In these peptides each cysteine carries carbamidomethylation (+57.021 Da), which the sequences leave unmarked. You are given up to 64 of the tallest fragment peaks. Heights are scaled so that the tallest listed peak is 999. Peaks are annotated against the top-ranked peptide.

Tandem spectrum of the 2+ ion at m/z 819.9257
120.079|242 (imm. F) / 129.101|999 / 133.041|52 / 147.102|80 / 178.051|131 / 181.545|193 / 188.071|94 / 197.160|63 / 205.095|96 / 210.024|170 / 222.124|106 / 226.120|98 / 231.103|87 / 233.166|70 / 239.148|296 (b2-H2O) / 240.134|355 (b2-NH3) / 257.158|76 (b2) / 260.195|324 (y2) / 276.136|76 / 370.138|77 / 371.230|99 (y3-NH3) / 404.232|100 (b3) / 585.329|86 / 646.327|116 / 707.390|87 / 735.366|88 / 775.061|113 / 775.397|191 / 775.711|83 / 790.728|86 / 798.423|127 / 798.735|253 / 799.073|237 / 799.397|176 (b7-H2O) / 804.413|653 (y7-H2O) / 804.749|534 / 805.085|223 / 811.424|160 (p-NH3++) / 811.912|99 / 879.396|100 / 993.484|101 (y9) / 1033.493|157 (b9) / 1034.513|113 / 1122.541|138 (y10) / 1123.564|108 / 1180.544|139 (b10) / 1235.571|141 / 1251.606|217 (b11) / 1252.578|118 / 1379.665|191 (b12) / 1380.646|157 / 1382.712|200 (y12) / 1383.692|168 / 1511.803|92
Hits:
1. KQFIENGSEFAQKL: confident, 99%
Bond coverage: 8 of 13
Protein's organism: Homo sapiens
Measured neutral mass: 1637.837 Da

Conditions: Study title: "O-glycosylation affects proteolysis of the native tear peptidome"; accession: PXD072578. Source organism: Homo sapiens. The sample: material: tear fluid; extract: endogenous peptides (10 kDa filtrate). Note that the peptides were measured with no protease digestion. Fragmentation by HCD; spectra measured on Orbitrap Eclipse.